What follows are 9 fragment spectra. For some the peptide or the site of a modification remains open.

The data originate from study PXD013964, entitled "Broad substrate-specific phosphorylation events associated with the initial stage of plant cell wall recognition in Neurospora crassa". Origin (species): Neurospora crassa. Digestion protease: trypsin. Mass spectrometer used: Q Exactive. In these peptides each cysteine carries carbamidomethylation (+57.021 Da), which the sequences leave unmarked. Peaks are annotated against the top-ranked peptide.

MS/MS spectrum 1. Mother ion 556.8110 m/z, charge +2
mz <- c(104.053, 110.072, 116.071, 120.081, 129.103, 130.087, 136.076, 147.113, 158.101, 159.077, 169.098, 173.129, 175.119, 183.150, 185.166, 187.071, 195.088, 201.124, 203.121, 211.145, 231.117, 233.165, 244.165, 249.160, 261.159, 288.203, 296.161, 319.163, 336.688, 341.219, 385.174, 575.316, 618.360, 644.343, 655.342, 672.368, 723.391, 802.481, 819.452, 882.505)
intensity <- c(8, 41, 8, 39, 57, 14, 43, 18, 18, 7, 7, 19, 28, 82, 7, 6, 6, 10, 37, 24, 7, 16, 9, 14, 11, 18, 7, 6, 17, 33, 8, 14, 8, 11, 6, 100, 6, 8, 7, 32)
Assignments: 104.05 (immonium M), 175.12 (y1), 203.12 (a2), 231.12 (b2), 288.20 (y2), 336.69 (y6++), 385.17 (int. PSAE), 575.32 (y5), 655.34 (y6-NH3), 672.37 (y6), 882.51 (y8)
Proposed peptide: MVPIPSAELR (99%)
Protein match: Guanine nucleotide-exchange factor SEC12 (NCU00379, Q7RYT0)

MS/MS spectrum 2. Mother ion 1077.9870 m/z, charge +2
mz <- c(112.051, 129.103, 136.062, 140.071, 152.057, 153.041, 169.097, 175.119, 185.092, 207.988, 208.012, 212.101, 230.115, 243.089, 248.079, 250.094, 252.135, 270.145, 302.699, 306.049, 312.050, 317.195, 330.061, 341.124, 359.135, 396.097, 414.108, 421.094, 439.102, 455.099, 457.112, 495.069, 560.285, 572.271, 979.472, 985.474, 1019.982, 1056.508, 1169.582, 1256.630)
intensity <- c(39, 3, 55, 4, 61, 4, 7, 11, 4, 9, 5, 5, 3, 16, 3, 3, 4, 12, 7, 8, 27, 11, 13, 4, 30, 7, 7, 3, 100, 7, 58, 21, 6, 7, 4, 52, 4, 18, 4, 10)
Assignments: 175.12 (y1), 212.10 (b2-H2O), 230.12 (b2), 317.20 (y3), 560.29 (y5), 985.47 (y10-H3PO4), 1056.51 (y11-H3PO4), 1169.58 (b12), 1256.63 (y13-H3PO4)
Proposed peptide: QTPATSSQSLAPS(ph)TASQDAAR (70%); QTPATSSQSLAPSTAS(ph)QDAAR (15%)
Localization is not certain.
Protein match: UBA domain-containing protein 3 (NCU01150, Q1K754)

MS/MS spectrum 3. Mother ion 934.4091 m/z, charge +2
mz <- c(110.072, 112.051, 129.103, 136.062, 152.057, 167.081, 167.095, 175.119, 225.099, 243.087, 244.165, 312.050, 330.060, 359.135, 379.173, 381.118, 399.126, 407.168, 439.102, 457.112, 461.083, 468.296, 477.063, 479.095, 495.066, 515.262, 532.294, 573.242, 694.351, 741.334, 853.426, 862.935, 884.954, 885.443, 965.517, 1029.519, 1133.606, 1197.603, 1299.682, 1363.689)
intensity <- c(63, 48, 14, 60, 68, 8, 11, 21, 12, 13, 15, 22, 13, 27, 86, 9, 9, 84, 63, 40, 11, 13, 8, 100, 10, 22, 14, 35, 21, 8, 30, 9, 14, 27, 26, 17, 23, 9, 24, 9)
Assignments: 110.07 (immonium H), 175.12 (y1), 379.17 (a4), 407.17 (b4), 468.30 (y4-CH4SO), 515.26 (y9++), 532.29 (y4), 573.24 (b6-H3PO4), 741.33 (b8-H3PO4), 965.52 (y9-CH4SO), 1029.52 (y9), 1133.61 (y11-CH4SO), 1197.60 (y11), 1363.69 (y13-H3PO4)
Proposed peptide: (pyro)-QTGHPS(ph)PAPSNAQPM(ox)IR (90%)
Protein match: General negative regulator of transcription subunit 4 (NCU04073, Q7RZE6)

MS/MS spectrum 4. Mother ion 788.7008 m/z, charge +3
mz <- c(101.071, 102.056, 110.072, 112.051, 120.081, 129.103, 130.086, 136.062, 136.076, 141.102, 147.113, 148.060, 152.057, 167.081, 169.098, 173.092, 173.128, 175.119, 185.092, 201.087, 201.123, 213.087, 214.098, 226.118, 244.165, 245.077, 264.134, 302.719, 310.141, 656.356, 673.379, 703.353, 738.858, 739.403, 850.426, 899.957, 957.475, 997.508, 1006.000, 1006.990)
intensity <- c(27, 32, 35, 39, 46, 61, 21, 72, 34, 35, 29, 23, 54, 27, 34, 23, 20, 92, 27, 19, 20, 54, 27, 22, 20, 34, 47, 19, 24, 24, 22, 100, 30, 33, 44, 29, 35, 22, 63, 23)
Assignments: 102.06 (immonium E), 120.08 (immonium F), 175.12 (y1), 310.14 (int. PPD), 850.43 (y16-H3PO4++), 899.96 (y17-H3PO4++), 957.48 (y18-H3PO4++), 997.51 (y9-H3PO4), 1006.00 (y19-H3PO4++)
Proposed peptide: ASPPDVTTASDRAPSVS(ph)PFPER (80%); ASPPDVTTASDRAPS(ph)VSPFPER (5%)
Localization is not certain.
Protein match: Myosin class II heavy chain (NCU09104, Q7SFP6)

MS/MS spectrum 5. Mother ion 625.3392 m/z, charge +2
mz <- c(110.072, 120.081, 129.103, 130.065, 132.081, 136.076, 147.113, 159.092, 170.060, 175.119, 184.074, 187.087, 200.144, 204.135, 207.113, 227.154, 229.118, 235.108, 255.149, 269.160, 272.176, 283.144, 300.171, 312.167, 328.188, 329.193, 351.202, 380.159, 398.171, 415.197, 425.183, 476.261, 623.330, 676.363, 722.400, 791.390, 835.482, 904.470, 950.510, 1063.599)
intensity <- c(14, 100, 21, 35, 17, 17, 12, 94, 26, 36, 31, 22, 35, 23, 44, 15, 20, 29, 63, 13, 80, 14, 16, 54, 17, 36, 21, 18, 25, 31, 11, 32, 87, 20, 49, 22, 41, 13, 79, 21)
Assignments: 120.08 (immonium F), 159.09 (immonium W), 175.12 (y1), 229.12 (int. LD), 272.18 (a2), 300.17 (b2), 312.17 (y5++), 328.19 (int. DLV), 329.19 (y3), 415.20 (b3), 476.26 (y4), 623.33 (y5), 722.40 (y6), 835.48 (y7), 950.51 (y8), 1063.60 (y9)
Proposed peptide: WLDLVFFPGR (99%)
Protein match: Uncharacterized protein (NCU02742, Q7SGA8)

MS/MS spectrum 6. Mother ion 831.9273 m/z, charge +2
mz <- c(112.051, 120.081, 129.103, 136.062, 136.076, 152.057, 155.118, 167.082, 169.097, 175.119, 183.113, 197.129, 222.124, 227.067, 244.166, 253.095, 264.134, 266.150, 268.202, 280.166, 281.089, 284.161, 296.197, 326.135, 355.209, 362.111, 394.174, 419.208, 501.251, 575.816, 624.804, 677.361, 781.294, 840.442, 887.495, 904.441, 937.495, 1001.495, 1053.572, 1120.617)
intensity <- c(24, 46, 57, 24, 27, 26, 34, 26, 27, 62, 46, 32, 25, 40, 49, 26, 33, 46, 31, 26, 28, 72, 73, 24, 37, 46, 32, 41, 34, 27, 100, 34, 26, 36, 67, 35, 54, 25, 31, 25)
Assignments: 175.12 (y1), 197.13 (b2-H2O), 284.16 (b3-H2O), 362.11 (int. PPS(ph)), 575.82 (y12-H3PO4++), 624.80 (y12++), 677.36 (y7), 887.50 (y9), 1053.57 (y11-H3PO4)
Proposed peptide: LTSLPPS(ph)PLSAVASSR (90%)
Protein match: Kinesin-like protein KIP2 (NCU02626, Q7SDI4)

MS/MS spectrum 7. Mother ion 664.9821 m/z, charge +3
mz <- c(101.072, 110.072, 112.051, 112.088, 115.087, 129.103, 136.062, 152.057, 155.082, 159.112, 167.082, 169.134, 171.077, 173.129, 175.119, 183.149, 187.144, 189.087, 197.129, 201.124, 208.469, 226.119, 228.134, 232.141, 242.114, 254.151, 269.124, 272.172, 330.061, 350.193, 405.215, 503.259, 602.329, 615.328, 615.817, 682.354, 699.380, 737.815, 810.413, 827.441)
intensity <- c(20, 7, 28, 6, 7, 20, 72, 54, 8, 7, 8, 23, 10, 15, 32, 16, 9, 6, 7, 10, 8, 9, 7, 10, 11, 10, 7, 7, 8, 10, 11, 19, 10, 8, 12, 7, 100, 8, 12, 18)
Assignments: 101.07 (immonium Q), 112.09 (immonium R-NH3), 171.08 (b2-H2O), 175.12 (y1), 189.09 (b2), 242.11 (b3-H2O), 350.19 (y6++), 405.22 (y7-H2O++), 503.26 (y4), 602.33 (y5), 682.35 (y6-NH3), 699.38 (y6), 810.41 (y7-NH3), 827.44 (y7)
Proposed peptide: TSAANS(ph)PSVATVQPVAQER (60%); TSAANSPS(ph)VATVQPVAQER (15%); TSAANSPSVAT(ph)VQPVAQER (10%)
Localization is not certain.
Protein match: General negative regulator of transcription subunit (NCU03855, V5IKZ2)

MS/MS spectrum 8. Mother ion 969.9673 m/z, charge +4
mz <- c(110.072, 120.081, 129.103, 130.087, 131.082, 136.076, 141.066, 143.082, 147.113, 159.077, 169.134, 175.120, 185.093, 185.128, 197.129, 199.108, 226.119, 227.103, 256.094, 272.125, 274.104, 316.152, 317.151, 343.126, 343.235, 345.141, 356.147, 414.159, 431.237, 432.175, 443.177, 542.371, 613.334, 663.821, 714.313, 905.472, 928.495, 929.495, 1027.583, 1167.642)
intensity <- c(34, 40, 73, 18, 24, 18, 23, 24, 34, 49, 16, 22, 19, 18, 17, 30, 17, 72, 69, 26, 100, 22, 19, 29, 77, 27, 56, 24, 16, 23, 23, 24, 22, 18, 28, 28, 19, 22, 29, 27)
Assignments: 129.10 (y1-H2O), 130.09 (y1-NH3), 131.08 (a2), 141.07 (b2-H2O), 147.11 (y1), 159.08 (b2), 169.13 (int. VP-CO), 185.09 (int. SP), 185.13 (int. LA), 197.13 (int. VP), 199.11 (int. PE-CO), 227.10 (int. PE), 256.09 (b3-H2O), 272.13 (int. PSS), 274.10 (b3), 343.24 (y3), 345.14 (b4), 356.15 (int. PEE), 414.16 (b5-H2O), 432.18 (b5), 443.18 (int. PEES), 542.37 (y5), 714.31 (b14-NH3++), 905.47 (y18-H3PO4++), 1027.58 (y10), 1167.64 (y12-H3PO4)
Proposed peptide: ASDASPEMEQVKGNELAIVPEESSIAS(ph)PSSVDAKPVK (85%)
Protein match: Peptidase S59 domain-containing protein (NCU04784, Q7S6Q1)

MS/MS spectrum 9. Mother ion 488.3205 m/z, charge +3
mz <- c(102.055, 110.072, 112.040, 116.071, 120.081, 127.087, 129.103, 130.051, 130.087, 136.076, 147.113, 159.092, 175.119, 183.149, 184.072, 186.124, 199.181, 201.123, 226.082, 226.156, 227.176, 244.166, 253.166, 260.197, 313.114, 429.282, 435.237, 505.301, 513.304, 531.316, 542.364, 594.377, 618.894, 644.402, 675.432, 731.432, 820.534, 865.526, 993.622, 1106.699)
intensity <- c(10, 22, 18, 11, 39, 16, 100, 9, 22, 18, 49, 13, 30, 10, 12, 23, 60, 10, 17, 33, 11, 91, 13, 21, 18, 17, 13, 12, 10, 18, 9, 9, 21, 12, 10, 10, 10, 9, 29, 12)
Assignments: 129.10 (y1-H2O), 130.09 (y1-NH3), 147.11 (y1), 199.18 (a2), 226.16 (y2-H2O), 227.18 (b2), 244.17 (y2), 429.28 (y4), 542.36 (y5), 618.89 (y11++), 675.43 (y12++), 820.53 (b7)
Proposed peptide: LLLRPLNTLGKPK (99%)
Protein match: Uncharacterized protein (NCU06446, Q7RYX1)